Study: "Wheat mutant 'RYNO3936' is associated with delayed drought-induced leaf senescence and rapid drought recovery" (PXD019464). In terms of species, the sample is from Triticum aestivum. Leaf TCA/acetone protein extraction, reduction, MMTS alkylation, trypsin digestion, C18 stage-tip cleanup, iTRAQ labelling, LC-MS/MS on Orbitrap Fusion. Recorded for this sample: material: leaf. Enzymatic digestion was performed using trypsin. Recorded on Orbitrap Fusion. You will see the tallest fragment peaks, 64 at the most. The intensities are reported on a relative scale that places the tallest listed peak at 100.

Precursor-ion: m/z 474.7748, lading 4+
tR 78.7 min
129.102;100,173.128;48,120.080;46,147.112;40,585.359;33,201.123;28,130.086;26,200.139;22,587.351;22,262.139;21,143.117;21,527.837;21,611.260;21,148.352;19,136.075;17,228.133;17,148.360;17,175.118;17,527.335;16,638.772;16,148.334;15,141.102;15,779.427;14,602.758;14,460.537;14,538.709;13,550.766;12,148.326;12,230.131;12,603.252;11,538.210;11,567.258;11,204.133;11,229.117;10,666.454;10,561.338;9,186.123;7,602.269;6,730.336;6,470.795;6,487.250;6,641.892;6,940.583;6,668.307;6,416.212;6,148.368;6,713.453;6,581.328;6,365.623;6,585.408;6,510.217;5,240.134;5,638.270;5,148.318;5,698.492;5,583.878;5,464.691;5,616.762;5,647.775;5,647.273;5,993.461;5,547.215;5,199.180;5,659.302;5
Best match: AKESAQDILNLKPLIDK (0.99)
Molecular formula: C84H146N22O27 | Mass error: -1.4 ppm | Backbone bonds with an ion: 10 of 16 | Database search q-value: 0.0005 | Precursor neutral mass: 1895.070 Da | Order not fixed by the main ion series: A1-K2, E3-S4, Q6-D7, N10-L11, P13-I15
Annotation: y1-H2O 129.102, y1 147.112, y5 585.359, y1-NH3 130.086, b2 200.139, y2 262.139, y9++ M+1 527.837, y9++ 527.335, b7 730.336, y8++ 470.795, b5 487.250, y8 940.583, b4 416.212, y6 713.453, y10++ 583.878